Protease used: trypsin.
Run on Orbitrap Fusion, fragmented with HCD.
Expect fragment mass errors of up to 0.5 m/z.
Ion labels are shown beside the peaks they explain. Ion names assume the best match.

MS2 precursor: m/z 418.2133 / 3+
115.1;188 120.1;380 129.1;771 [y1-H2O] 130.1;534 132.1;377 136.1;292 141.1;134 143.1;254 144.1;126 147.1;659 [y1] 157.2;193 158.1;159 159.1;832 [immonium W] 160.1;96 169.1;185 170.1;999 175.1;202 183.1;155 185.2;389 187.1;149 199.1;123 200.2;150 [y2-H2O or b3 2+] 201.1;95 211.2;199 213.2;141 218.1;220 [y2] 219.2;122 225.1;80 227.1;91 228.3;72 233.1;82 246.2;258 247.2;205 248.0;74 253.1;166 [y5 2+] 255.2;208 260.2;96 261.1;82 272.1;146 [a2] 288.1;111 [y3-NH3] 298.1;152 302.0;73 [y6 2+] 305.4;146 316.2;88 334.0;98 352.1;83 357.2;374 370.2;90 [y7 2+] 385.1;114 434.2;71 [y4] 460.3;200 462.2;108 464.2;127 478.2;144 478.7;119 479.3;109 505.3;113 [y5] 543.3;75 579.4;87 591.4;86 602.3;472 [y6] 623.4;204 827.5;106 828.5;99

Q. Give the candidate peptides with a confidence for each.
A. WLVDHPAESAK (99%)

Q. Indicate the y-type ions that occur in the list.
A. y1, y2, y4, y5, y6 and y7.